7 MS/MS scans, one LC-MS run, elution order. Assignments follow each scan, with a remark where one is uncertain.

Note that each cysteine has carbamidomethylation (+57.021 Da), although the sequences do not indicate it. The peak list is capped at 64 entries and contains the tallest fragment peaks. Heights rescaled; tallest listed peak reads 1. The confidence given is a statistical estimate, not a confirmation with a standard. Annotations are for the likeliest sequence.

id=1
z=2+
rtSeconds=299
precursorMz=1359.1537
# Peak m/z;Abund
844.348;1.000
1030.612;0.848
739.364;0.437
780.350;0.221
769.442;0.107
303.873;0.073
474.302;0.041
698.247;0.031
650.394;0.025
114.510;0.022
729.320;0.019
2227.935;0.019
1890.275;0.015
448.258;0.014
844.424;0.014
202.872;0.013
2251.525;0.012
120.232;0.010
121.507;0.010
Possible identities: unassigned

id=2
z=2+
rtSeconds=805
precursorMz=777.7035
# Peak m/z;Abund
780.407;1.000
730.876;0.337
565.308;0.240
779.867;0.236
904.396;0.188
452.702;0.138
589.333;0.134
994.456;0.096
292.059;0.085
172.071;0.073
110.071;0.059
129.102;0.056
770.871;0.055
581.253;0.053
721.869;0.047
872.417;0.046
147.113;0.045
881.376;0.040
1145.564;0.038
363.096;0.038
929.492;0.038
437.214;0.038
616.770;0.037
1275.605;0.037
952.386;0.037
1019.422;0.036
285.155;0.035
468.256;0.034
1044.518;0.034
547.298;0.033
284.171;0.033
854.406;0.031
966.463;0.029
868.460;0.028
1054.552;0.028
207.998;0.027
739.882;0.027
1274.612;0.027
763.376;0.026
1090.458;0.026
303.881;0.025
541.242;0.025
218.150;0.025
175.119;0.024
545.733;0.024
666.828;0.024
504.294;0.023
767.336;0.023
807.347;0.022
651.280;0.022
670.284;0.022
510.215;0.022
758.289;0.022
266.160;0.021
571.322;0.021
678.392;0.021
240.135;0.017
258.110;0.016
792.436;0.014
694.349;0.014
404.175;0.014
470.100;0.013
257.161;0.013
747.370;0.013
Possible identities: unidentified

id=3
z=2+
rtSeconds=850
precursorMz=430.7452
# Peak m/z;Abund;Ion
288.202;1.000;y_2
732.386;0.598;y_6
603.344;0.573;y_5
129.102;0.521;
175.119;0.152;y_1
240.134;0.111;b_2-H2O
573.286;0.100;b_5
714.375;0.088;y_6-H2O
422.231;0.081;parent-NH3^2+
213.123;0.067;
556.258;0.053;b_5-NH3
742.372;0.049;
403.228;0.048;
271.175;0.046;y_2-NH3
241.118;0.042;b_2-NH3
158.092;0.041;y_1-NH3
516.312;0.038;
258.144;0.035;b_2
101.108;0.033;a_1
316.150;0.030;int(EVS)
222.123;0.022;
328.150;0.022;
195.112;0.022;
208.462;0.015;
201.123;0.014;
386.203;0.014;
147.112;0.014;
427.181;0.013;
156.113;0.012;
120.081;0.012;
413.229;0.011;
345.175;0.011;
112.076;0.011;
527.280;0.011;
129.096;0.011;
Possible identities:
#1 KEVSELR [35%]
#2 KESVELR [20%]
Two adjacent residues could be the other way round.

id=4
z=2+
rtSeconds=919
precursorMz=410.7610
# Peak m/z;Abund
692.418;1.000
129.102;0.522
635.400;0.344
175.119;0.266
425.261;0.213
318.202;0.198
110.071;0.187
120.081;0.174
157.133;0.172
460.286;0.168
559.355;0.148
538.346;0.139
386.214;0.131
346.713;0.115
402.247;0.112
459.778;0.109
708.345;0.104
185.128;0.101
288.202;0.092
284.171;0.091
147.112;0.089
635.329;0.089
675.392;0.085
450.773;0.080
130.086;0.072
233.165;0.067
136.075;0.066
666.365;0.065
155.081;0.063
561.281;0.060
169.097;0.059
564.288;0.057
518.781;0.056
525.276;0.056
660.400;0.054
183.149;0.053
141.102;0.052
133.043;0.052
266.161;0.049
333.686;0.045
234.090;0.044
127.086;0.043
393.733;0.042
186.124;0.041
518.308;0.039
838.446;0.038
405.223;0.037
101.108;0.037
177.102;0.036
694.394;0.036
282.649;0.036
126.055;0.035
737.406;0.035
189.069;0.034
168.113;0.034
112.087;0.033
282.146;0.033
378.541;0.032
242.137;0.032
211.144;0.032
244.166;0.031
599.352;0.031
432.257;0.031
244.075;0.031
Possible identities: none found

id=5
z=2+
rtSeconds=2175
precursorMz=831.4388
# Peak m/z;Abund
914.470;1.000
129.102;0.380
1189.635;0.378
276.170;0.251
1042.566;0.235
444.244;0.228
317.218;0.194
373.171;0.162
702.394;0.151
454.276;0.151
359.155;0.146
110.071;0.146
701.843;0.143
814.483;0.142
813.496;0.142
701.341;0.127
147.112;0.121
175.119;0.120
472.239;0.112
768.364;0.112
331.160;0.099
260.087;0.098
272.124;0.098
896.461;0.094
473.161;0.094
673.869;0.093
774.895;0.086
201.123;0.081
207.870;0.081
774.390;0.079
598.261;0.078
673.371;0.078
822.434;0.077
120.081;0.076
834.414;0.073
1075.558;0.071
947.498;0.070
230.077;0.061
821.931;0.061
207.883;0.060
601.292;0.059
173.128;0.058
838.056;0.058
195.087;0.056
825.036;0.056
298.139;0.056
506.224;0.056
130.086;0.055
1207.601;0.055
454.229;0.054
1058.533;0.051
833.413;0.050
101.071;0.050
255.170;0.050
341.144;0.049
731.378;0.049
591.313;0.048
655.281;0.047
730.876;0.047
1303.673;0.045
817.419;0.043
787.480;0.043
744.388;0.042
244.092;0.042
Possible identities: no peptide assigned

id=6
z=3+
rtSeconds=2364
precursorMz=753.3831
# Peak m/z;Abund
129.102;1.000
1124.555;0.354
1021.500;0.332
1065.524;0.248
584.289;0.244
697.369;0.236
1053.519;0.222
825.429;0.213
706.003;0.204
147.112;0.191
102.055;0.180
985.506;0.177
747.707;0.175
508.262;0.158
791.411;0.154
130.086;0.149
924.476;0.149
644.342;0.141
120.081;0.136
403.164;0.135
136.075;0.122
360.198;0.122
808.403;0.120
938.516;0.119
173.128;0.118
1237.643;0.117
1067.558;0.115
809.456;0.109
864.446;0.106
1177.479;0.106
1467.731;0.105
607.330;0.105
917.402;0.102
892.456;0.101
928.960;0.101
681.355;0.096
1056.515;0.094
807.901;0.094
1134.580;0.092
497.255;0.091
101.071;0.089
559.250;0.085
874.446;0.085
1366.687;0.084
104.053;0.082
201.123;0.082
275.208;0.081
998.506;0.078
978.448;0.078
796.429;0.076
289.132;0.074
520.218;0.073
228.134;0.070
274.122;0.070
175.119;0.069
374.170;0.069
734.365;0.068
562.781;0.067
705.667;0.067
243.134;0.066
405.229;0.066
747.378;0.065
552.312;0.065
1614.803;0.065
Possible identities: no peptide assigned

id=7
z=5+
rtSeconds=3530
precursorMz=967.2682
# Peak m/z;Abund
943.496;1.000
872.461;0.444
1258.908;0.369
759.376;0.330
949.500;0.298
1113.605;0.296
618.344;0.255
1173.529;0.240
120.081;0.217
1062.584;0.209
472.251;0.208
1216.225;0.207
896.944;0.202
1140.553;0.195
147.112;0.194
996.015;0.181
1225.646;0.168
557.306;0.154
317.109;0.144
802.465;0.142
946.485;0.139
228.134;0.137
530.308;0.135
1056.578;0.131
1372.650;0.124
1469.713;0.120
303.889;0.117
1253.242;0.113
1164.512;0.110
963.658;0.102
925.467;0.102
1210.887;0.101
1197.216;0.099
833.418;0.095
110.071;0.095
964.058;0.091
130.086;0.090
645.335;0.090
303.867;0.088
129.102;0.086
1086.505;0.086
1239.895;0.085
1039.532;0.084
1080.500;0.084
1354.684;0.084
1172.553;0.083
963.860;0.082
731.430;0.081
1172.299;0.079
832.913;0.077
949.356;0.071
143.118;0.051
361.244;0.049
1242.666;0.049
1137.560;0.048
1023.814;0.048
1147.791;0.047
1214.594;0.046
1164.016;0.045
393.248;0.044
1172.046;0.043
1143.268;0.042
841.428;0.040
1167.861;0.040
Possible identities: unidentified

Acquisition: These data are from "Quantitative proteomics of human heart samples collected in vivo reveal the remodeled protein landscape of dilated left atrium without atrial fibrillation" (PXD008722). Material from Homo sapiens was analysed. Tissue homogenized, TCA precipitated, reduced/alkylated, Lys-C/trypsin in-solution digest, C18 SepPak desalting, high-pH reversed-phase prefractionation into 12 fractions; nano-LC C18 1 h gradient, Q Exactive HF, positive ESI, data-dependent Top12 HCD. Conditions of this sample: material: right atrium biopsy; clinical group: mitral valve regurgitation; fraction: 3. Digestion protease: trypsin. The data were collected using HCD fragmentation.